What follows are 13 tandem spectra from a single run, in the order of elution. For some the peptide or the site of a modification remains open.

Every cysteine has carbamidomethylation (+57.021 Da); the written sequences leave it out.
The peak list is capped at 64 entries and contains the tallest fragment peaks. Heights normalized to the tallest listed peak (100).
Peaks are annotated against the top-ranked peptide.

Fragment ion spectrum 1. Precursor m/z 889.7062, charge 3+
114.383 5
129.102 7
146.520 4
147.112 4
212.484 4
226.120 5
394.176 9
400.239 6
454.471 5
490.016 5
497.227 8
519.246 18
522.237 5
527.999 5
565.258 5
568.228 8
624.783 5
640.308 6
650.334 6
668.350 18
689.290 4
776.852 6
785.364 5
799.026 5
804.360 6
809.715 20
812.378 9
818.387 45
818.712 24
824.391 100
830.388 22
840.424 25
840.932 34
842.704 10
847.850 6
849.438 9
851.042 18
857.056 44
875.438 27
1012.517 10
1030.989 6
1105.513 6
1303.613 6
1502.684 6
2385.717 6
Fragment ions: y1 +K = 147.11 | y3 +CS = 394.18 | y4 +Q = 522.24 | y5 +K = 650.33 | y7 +PQ = 875.44 | y9 +TE = 1105.51 | b3 +RSR = 400.24 | y1-H2O = 129.10 | y11-H2O = 1303.61 | b10-H3PO4^2+ = 568.23 | b11-H3PO4^2+ = 624.78 | b12-H3PO4^2+ = 689.29 | b15-H3PO4^2+ = 847.85 | prec-H3PO4^3+ = 857.06
Match: RSRPTS[Phospho]EGS[Phospho]DIESTEPQKQCSK (tentative); alternatively RSRPT[Phospho]SEGS[Phospho]DIESTEPQKQCSK (doubtful); alternatively RSRPT[Phospho]S[Phospho]EGSDIESTEPQKQCSK (doubtful)

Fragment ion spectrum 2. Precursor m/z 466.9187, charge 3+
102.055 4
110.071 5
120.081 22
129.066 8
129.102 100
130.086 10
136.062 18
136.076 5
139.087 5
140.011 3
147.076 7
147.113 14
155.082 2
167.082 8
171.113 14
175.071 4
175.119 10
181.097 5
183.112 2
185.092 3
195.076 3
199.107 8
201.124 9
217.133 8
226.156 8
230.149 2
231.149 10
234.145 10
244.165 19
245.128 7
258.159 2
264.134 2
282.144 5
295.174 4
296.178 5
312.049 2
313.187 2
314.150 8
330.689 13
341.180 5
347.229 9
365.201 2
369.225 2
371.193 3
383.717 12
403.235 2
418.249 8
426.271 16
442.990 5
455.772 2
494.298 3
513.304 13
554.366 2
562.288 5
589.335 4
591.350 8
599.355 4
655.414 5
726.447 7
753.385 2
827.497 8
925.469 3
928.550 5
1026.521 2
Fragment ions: y1 +K = 147.11 | y2 +P = 244.17 | y6 = 753.39 | y8 +TA = 925.47 | y9 +T = 1026.52 | y10^2+ +P = 562.29 | y1-H2O = 129.10 | y1-NH3 = 130.09 | y2-H2O = 226.16 | y3-H3PO4 = 313.19 | y4-H3PO4 = 426.27 | y5-H3PO4 = 554.37 | y6-H3PO4 = 655.41 | y7-H3PO4 = 726.45 | y8-H3PO4 = 827.50 | y9-H3PO4 = 928.55 | y10-H3PO4^2+ = 513.30 | b2-H2O = 258.16 | b7-H2O^2+ = 365.20 | internal-PTTA = 371.19 | imm(F) = 120.08
Match: KFPTTATKIS[Phospho]PK (confident)
Intensity explained: 49%
Source protein: Protein phosphatase 1 regulatory subunit 12A (PPP1R12A, O14974)

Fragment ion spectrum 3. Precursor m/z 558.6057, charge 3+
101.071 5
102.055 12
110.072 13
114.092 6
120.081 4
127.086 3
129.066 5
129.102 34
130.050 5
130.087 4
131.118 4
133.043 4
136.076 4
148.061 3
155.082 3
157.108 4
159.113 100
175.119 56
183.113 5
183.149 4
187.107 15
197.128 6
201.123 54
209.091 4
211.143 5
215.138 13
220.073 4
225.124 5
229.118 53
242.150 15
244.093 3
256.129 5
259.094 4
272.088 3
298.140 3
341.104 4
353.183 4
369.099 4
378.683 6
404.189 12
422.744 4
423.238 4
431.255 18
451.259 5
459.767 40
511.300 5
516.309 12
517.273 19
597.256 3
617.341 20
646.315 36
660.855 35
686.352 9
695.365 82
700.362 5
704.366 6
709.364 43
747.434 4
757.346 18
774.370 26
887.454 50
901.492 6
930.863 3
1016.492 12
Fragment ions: y1 +R = 175.12 | y5 = 511.30 | y8^2+ +PPR = 431.26 | y9^2+ +G = 459.77 | y10^2+ +L = 516.31 | y12^2+ +DS = 617.34 | y13^2+ +S = 660.86 | b2 +SV = 187.11 | y1-H2O = 157.11 | y8-NH3^2+ = 422.74 | y9-NH3 = 901.49 | y9-NH3^2+ = 451.26 | y14-H3PO4^2+ = 695.37 | b3-H3PO4 = 256.13 | a2 = 159.11 | internal-GP-CO = 127.09 | internal-GP = 155.08 | internal-SL-H2O = 183.11 | internal-SL = 201.12
Match: SVS[Phospho]SDSLGPPRPAPAR (fairly confident)
Intensity explained: 49%
Source protein: Calmodulin-regulated spectrin-associated protein 3 (CAMSAP3, Q9P1Y5)
Probable second peptide in the scan: VELQELNDR [z=2] - b2 = 229.12 | y3 = 404.19 | y4 = 517.27 | y5 = 646.32 | y6 = 774.37 | y7 = 887.45

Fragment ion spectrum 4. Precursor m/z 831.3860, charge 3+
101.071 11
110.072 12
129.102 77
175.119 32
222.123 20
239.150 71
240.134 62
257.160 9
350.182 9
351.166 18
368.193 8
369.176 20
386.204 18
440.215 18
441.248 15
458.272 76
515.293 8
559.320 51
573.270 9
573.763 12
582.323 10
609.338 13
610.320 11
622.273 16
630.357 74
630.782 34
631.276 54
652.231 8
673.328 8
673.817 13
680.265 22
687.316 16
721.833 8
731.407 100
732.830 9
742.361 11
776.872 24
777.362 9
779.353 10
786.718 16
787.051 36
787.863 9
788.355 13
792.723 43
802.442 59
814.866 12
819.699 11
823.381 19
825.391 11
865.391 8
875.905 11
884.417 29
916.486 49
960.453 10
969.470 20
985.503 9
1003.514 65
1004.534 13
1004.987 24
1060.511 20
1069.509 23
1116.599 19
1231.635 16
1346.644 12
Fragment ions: y1 +R = 175.12 | y4 +PSV = 458.27 | y5 +T = 559.32 | y6 +A = 630.36 | y7 +T = 731.41 | y8 +A = 802.44 | y9 +N = 916.49 | y10 +S = 1003.51 | y11 +L = 1116.60 | y12 +D = 1231.64 | y13 +D = 1346.64 | y14^2+ +H = 742.36 | b2 +QK = 257.16 | b3 +E = 386.20 | y4-NH3 = 441.25 | y10-H2O = 985.50 | y15-H3PO4^2+ = 776.87 | y17-H3PO4^2+ = 884.42 | y19-H3PO4^2+ = 969.47 | y20-H3PO4^2+ = 1004.99 | y21-H3PO4^2+ = 1069.51 | b2-H2O = 239.15 | b2-NH3 = 240.13 | b3-H2O = 368.19 | b3-NH3 = 369.18 | b4-NH3 = 440.22 | b6-H2O = 609.34 | b6-NH3 = 610.32 | b12-NH3^2+ = 680.27 | a1 = 101.07 | prec-H2O^3+ = 825.39 | imm(H) = 110.07
Match: QKEAGLSQS[Phospho]HDDLSNATATPSVR (fairly confident); alternatively QKEAGLS[Phospho]QSHDDLSNATATPSVR (doubtful)
Intensity explained: 64%
Source protein: Phospholipid transfer protein C2CD2L (C2CD2L, O14523)

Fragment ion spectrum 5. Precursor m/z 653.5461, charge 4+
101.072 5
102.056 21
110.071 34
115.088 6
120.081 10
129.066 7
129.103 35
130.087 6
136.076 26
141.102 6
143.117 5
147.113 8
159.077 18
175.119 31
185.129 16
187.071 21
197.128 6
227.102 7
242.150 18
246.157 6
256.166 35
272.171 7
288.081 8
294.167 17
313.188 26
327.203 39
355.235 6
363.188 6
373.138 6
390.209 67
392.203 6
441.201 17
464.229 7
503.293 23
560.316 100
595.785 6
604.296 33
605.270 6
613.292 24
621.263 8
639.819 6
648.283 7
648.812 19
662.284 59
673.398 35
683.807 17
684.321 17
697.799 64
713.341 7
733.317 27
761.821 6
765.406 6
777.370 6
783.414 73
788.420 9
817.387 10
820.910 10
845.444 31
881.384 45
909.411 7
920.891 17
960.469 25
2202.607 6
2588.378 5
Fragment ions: y1 +R = 175.12 | y2 +A = 246.16 | y4 +GS = 390.21 | y5 +L = 503.29 | y6 +G = 560.32 | y7 +L = 673.40 | y8 +D = 788.42 | y9 +G = 845.44 | y10 +D = 960.47 | b2 +HR = 294.17 | b7 = 909.41 | b11^2+ = 605.27 | b13^2+ +GG = 662.28 | b14^2+ +A = 697.80 | b15^2+ +A = 733.32 | b16^2+ +G = 761.82 | b3-H3PO4 = 363.19 | b4-H3PO4 = 464.23 | b13-H3PO4^2+ = 613.29 | b14-H3PO4^2+ = 648.81 | b15-H3PO4^2+ = 684.32 | b17-H3PO4^2+ = 777.37 | b20-H3PO4^2+ = 920.89 | internal-GA-CO = 101.07 | internal-GA = 129.07 | internal-SA = 159.08 | internal-GE = 187.07 | internal-DGD = 288.08 | imm(E) = 102.06 | imm(H) = 110.07
Match: HRS[Phospho]TPHLDGAGGGAAGEDGDLGLGSAR (tentative); alternatively HRST[Phospho]PHLDGAGGGAAGEDGDLGLGSAR (tentative)
Source protein: Leucine-rich repeat and fibronectin type III domain-containing protein 1 (LRFN1, Q9P244)

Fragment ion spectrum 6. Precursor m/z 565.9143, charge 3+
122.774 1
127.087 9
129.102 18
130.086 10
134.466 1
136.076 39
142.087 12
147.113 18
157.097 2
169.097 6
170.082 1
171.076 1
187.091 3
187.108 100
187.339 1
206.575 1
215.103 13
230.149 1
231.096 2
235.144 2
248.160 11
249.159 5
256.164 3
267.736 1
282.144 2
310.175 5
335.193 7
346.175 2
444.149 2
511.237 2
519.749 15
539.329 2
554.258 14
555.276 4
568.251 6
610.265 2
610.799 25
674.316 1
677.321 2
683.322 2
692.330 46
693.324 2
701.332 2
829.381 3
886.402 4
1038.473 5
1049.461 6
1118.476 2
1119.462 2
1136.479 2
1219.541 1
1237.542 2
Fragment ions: y1 +K = 147.11 | y2 +T = 248.16 | y3 +S = 335.19 | y5 +GY = 555.28 | y9^2+ = 519.75 | b2 +DV = 215.10 | y1-H2O = 129.10 | y1-NH3 = 130.09 | y2-H2O = 230.15 | y9-NH3^2+ = 511.24 | y10-H3PO4^2+ = 554.26 | y11-H3PO4^2+ = 610.80 | y12-H3PO4^2+ = 692.33 | a2 = 187.11 | internal-YLS[Phospho] = 444.15 | imm(Y) = 136.08
Match: DVYLS[Phospho]PRDDGYSTK (confident)
Intensity explained: 75%

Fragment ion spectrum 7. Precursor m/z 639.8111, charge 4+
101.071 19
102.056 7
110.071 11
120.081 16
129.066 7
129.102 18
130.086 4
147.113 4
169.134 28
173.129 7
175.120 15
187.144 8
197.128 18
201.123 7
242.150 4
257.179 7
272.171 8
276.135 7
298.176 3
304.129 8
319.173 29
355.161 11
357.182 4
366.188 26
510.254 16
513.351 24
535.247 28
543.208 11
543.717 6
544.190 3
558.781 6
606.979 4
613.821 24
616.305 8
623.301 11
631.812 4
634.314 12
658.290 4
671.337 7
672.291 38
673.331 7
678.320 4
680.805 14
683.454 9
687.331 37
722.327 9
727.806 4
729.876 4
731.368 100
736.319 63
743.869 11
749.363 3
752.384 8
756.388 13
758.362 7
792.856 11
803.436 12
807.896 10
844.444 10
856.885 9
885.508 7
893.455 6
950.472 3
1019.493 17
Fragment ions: y1 +R = 175.12 | y3 +SG = 319.17 | y5 +TD = 535.25 | y6 +V = 634.31 | y7 +P = 731.37 | y7^2+ = 366.19 | y8 +I = 844.44 | b7 = 756.39 | b8 +H = 893.46 | b9 +G = 950.47 | b12^2+ +S[Phospho]PE = 672.29 | b13^2+ +Q = 736.32 | b14^2+ +L = 792.86 | b15^2+ +Q = 856.89 | y6-H2O = 616.31 | y7-H2O^2+ = 357.18 | b10-H3PO4 = 1019.49 | b10-H3PO4^2+ = 510.25 | b11-H3PO4^2+ = 558.78 | b12-H3PO4^2+ = 623.30 | b13-H3PO4^2+ = 687.33 | b13-NH3^2+ = 727.81 | b14-H3PO4^2+ = 743.87 | b15-H3PO4^2+ = 807.90 | internal-PV-CO = 169.13 | internal-VT-CO = 173.13 | internal-PV = 197.13 | internal-VT = 201.12 | internal-QL = 242.15 | internal-PVT = 298.18 | internal-PEQ = 355.16 | imm(Q) = 101.07 | imm(E) = 102.06 | imm(H) = 110.07
Match: ARVVNTDHGS[Phospho]PEQLQIPVTDSGR (confident)
Intensity explained: 70%
Source protein: Splicing regulator SDE2 (SDE2, Q6IQ49)

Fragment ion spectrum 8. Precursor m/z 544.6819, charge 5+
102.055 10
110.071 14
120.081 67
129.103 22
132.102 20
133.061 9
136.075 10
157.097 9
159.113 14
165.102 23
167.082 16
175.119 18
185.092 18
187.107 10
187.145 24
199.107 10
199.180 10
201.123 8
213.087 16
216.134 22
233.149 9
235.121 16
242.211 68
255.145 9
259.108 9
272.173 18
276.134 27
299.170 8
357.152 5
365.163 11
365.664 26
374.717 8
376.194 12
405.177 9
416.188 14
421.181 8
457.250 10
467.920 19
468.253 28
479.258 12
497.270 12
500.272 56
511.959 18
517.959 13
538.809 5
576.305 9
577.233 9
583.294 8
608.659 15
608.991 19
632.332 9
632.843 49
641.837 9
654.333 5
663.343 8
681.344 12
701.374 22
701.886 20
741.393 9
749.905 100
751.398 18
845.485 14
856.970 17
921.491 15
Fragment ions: y1 +R = 175.12 | y2 +P = 272.17 | y5 +SSH = 583.29 | y6 +A = 654.33 | y7^2+ +P = 376.19 | y10^2+ +RPF = 576.31 | y11^2+ +L = 632.84 | y12^2+ +H = 701.37 | y12^3+ = 467.92 | y13^2+ +P = 749.91 | y13^3+ = 500.27 | y15^2+ +TL = 856.97 | y16^2+ +E = 921.49 | b2 +SK = 216.13 | y2-NH3 = 255.15 | y13-NH3^2+ = 741.39 | b2-NH3 = 199.11 | b3-H3PO4 = 299.17 | b5-H3PO4 = 497.27 | b5-H2O = 577.23 | b7-H3PO4 = 681.34 | internal-PS-CO = 157.10 | internal-SV-CO = 159.11 | internal-PS-H2O = 167.08 | internal-PS = 185.09 | internal-SV = 187.11 | internal-PH = 235.12 | imm(E) = 102.06 | imm(H) = 110.07 | imm(F) = 120.08 | y12^3+ isotope = 468.25
Match: SKT[Phospho]PTPSVETLPHLRPFPASSHPR (leaning); alternatively SKTPT[Phospho]PSVETLPHLRPFPASSHPR (doubtful)
Source protein: Calmodulin-regulated spectrin-associated protein 1 (CAMSAP1, Q5T5Y3)

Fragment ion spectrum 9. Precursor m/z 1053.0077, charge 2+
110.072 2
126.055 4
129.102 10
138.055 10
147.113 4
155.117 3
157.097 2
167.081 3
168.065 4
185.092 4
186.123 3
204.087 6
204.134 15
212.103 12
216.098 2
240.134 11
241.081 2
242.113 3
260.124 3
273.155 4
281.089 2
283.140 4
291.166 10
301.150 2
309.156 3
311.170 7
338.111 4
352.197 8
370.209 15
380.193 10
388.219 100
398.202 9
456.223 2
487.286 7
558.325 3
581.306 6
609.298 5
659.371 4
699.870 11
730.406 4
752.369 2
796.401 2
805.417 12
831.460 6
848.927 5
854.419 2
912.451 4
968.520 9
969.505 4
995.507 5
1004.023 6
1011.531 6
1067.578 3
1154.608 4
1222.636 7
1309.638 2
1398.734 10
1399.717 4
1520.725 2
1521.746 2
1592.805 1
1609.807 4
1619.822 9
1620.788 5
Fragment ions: y1 +K = 147.11 | y2 +G = 204.13 | y3 +S = 291.17 | y4 +P = 388.22 | y5 +V = 487.29 | y6 +A = 558.33 | y7 +T = 659.37 | y8 +A = 730.41 | y9 +T = 831.46 | y10 +H = 968.52 | y11 +V = 1067.58 | y12 +S = 1154.61 | y14 +PF = 1398.73 | y14^2+ = 699.87 | y16^2+ +PN = 805.42 | y17^2+ +S = 848.93 | y20^2+ +IGA = 969.51 | b2 +S[Phospho]I = 281.09 | b3 +G = 338.11 | y1-H2O = 129.10 | y2-H2O = 186.12 | y3-H2O = 273.16 | y4-H2O = 370.21 | y16-NH3 = 1592.81 | b3-H3PO4 = 240.13 | b4-H3PO4 = 311.17 | b5-H3PO4 = 398.20 | b7-H3PO4 = 609.30 | b17-H3PO4 = 1619.82 | prec-H3PO4^2+ = 1004.02 | internal-SP-CO = 157.10 | internal-SP-H2O = 167.08 | internal-SP = 185.09 | internal-PN = 212.10 | internal-GAS = 216.10 | internal-PSG = 242.11 | internal-PNP = 309.16 | internal-PNPF = 456.22 | imm(H) = 110.07
Match: S[Phospho]IGASPNPFSVHTATAVPSGK (confident)
Intensity explained: 75%
Source protein: DNA polymerase alpha catalytic subunit (POLA1, P09884)

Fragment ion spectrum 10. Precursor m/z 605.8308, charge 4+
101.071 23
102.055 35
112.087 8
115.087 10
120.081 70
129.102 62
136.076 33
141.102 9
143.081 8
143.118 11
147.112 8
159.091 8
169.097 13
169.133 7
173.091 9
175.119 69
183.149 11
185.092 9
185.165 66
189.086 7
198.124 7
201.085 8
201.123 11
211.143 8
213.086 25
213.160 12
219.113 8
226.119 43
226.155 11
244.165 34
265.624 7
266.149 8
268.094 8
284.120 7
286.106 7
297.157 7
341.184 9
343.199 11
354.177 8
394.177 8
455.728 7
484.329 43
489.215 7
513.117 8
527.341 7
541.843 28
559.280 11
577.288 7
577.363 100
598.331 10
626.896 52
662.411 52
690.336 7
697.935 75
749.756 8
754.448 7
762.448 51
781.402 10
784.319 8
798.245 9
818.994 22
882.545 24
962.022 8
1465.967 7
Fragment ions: y1 +R = 175.12 | y4 +PVR = 527.34 | y8^2+ = 484.33 | y9^2+ +D = 541.84 | y10^2+ +A = 577.36 | y11^2+ +V = 626.90 | y12^2+ +A = 662.41 | y13^2+ +A = 697.94 | y14^2+ +E = 762.45 | y15^2+ +L = 818.99 | b2 +VL = 213.16 | b7 = 784.32 | y18-NH3^2+ = 962.02 | a2 = 185.17 | internal-AA-CO = 115.09 | internal-AA = 143.08 | internal-EA-CO = 173.09 | internal-TS = 189.09 | internal-EA = 201.09 | internal-KP = 226.16 | imm(E) = 102.06 | imm(R-NH3) = 112.09
Match: VLS[Phospho]TSTDLEAAVADALKKPVRR (tentative); alternatively VLSTS[Phospho]TDLEAAVADALKKPVRR (doubtful); alternatively VLST[Phospho]STDLEAAVADALKKPVRR (doubtful); alternatively VLSTST[Phospho]DLEAAVADALKKPVRR (doubtful)
Source protein: CLIP-associating protein 1 (CLASP1, Q7Z460)

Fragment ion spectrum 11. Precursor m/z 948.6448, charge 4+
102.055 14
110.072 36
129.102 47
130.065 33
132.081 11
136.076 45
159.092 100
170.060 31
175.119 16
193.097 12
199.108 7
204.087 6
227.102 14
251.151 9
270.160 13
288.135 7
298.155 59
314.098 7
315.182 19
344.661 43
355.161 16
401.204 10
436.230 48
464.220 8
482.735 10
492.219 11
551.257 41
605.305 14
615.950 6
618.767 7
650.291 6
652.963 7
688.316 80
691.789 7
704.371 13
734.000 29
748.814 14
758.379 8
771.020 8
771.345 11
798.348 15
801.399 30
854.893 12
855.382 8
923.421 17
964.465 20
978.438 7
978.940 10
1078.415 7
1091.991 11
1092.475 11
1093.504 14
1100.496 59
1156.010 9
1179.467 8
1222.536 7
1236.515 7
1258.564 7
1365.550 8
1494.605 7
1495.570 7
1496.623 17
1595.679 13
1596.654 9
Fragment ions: y1 +R = 175.12 | y3 +FN = 436.23 | y4 +D = 551.26 | y5 +H = 688.32 | y5^2+ = 344.66 | y6 +I = 801.40 | y6^2+ = 401.20 | y7 +Y = 964.47 | y7^2+ = 482.74 | y8 +E = 1093.50 | y10^2+ +CE = 691.79 | y11 +N = 1496.62 | y11^2+ = 748.81 | y12 +V = 1595.68 | y12^2+ = 798.35 | y13^2+ +L = 854.89 | y14^2+ +H = 923.42 | y14^3+ = 615.95 | y17^2+ +PEQ = 1100.50 | y17^3+ = 734.00 | b2 +WK = 315.18 | b5 +GYD = 650.29 | y15-H2O^2+ = 978.44 | y15-NH3^2+ = 978.94 | y17-NH3^2+ = 1091.99 | y18-H2O^2+ = 1156.01 | b2-NH3 = 298.16 | b9-H3PO4 = 1078.42 | b10-H3PO4 = 1179.47 | b20-H3PO4^2+ = 1236.52 | internal-EP-CO = 199.11 | internal-EP = 227.10 | internal-HL = 251.15 | internal-TW = 288.14 | internal-PEQ = 355.16 | internal-PEQH = 492.22 | internal-PEQHL = 605.31 | internal-PEQHLV = 704.37 | imm(E) = 102.06 | imm(H) = 110.07 | imm(Y) = 136.08 | imm(W) = 159.09
Match: WKGYDS[Phospho]EDDTWEPEQHLVNCEEYIHDFNR (fairly confident); alternatively WKGYDSEDDT[Phospho]WEPEQHLVNCEEYIHDFNR (doubtful)
Intensity explained: 77%
Source protein: Chromodomain Y-like protein (CDYL, Q9Y232)

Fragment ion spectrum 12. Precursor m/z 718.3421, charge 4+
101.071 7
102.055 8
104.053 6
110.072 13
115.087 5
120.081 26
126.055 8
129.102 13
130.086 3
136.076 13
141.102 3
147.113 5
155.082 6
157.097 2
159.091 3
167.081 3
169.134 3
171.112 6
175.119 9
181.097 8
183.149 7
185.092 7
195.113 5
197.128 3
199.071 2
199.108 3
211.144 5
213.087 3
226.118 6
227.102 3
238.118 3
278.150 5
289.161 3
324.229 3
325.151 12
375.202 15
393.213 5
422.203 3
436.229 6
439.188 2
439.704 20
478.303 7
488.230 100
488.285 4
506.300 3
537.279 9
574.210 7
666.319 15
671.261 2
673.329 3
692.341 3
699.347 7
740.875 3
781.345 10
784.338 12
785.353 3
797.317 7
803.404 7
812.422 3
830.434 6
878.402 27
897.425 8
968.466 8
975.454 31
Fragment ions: y1 +R = 175.12 | y3 +GG = 289.16 | y4 +F = 436.23 | y5 +T = 537.28 | y6 +E = 666.32 | y7 +D = 781.35 | y8 +P = 878.40 | y8^2+ = 439.70 | y9 +P = 975.45 | y9^2+ = 488.23 | y13^2+ = 692.34 | y14^2+ +P = 740.88 | b6 = 574.21 | b7 +P = 671.26 | b8 +I = 784.34 | b9 +L = 897.43 | b10 +A = 968.47 | y6-NH3^2+ = 325.15 | a2 = 101.07 | internal-PS-CO = 157.10 | internal-PS-H2O = 167.08 | internal-PT-CO = 171.11 | internal-PT-H2O = 181.10 | internal-PI-CO = 183.15 | internal-PS = 185.09 | internal-PP = 195.11 | internal-PT = 199.11 | internal-PI = 211.14 | internal-DP = 213.09 | internal-PIL = 324.23 | internal-PPPT = 393.21 | internal-PPPTI = 506.30 | imm(E) = 102.06 | imm(F) = 120.08
Match: AGSNEDPILAPSGT[Phospho]PPPTIPPDETFGGR (tentative); alternatively AGSNEDPILAPS[Phospho]GTPPPTIPPDETFGGR (doubtful)
Source protein: Proline-, glutamic acid- and leucine-rich protein 1 (PELP1, Q8IZL8)

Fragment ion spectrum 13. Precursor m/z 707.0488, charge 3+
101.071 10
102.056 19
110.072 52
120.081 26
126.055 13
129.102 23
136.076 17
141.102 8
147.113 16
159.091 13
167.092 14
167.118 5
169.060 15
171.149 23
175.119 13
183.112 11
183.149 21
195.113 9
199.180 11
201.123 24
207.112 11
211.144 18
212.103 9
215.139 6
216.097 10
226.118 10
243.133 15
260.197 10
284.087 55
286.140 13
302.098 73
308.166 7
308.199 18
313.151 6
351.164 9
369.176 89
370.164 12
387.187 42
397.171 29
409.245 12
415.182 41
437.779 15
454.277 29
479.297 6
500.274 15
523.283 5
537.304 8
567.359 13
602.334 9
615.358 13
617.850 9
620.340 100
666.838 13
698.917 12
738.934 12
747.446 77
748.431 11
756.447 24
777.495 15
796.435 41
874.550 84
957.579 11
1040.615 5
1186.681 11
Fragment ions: y1 +K = 147.11 | y2 +L = 260.20 | y4 +GH = 454.28 | y5 +I = 567.36 | y7 +PL = 777.50 | y8 +P = 874.55 | y8^2+ = 437.78 | y15^2+ = 796.44 | b3 +EGD = 302.10 | b4 +I = 415.18 | y1-H2O = 129.10 | y9-H3PO4^2+ = 479.30 | y14-H3PO4^2+ = 698.92 | y15-H3PO4^2+ = 747.45 | b2-H2O = 169.06 | b3-H2O = 284.09 | b4-H2O = 397.17 | a1 = 102.06 | a4 = 387.19 | internal-PP-CO = 167.12 | internal-IP-CO = 183.15 | internal-PP = 195.11 | internal-IP = 211.14 | internal-LT = 215.14 | internal-GDI = 286.14 | internal-IPP = 308.20 | internal-PPLT = 409.25 | internal-PPLTGA = 537.30 | internal-PPLIGH = 615.36 | imm(H) = 110.07
Match: EGDIIPPLTGAT[Phospho]PPLIGHLK (fairly confident)
Intensity explained: 57%
Source protein: TP53-binding protein 1 (TP53BP1, Q12888)

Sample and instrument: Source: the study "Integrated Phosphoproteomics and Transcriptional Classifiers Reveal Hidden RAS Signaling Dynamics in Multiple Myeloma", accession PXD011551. Sample source (organism): Homo sapiens. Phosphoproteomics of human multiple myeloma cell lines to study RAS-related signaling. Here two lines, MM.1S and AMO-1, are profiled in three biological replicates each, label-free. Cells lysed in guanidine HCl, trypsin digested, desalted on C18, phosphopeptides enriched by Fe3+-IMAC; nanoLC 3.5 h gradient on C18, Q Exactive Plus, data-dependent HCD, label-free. Sample conditions: health: multiple myeloma; strain: AMO-1; extract: phosphopeptide enrichment (Fe3+-IMAC). Proteins were digested with trypsin. Instrument: Q Exactive Plus; fragmentation: HCD.